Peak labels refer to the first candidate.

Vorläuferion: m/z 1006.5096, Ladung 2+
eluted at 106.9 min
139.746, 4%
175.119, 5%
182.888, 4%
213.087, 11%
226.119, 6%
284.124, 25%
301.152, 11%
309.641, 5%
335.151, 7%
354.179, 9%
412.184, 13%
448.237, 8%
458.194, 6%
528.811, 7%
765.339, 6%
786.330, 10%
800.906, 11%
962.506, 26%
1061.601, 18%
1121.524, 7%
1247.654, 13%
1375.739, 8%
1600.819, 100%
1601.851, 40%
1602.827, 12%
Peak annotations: 175.119 (y1), 213.087 (b2), 226.119 (int QP), 284.124 (b3), 335.151 (y2), 354.179 (int QPQ), 412.184 (b4), 448.237 (y3), 765.339 (b7), 800.906 (y13(2+)), 962.506 (y8), 1247.654 (y10), 1375.739 (y11), 1600.819 (y13)
Best match: DPAQPQQWVSSQVLLC[Carbamidomethyl]R 99%
Modified residues: carbamidomethylation on C16; Matched intensity: 67%; Bonds covered: 9 of 16; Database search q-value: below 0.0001; Measured neutral mass: 2011.005 Da

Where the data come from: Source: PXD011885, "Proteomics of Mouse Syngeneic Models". Organism of origin: Mus musculus. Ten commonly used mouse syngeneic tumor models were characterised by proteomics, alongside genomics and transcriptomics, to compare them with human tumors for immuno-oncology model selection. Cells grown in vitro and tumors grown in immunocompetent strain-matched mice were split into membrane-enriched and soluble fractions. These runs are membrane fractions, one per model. Conditions of this sample: strain: EMT6; tumor type: breast cancer; extract: membrane-enriched fraction. Peptides were generated by digestion with trypsin. Fragmentation was carried out by HCD, with Q Exactive as the instrument.